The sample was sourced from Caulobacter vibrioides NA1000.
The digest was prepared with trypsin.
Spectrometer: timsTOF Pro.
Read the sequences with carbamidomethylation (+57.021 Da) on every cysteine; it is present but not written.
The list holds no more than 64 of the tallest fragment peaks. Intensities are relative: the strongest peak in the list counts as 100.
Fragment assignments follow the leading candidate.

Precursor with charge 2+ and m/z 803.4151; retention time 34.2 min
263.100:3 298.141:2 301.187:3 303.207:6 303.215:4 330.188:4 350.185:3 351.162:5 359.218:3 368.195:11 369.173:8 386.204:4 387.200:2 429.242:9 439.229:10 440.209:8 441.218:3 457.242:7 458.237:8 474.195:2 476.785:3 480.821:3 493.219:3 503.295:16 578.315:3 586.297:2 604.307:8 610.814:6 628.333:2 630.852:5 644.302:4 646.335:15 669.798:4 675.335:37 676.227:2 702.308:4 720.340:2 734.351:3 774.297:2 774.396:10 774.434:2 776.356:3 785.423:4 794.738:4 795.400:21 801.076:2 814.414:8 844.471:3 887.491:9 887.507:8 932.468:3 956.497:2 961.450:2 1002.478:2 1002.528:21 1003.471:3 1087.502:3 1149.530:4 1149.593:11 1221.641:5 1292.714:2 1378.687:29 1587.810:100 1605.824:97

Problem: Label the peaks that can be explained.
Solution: [(303.215, "y2 +KR"), (503.295, "y4 +AE"), (675.335, "y6 +GD"), (774.396, "y7 +V"), (887.491, "y8 +I"), (1002.528, "y9 +D"), (1149.593, "y10 +F"), (610.814, "y11^2 +A"), (646.335, "y12^2 +A"), (1378.687, "y13 +S"), (386.204, "b4"), (457.242, "b5 +A"), (604.307, "b6 +F"), (298.141, "b3-NH3"), (368.195, "b4-H2O"), (369.173, "b4-NH3"), (439.229, "b5-H2O"), (440.209, "b5-NH3"), (586.297, "b6-H2O"), (702.308, "b7-NH3"), (814.414, "b8-H2O"), (429.242, "a5"), (1605.824, "parent")]

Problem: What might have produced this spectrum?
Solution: QVSAAFDIVGDAEKR
ID confidence: secure, 99%

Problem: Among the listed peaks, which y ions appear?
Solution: y2, y4, y6, y7, y8, y9, y10, y11, y12 and y13.

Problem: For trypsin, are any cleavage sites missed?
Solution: Missed cleavage count: 1; located after K14.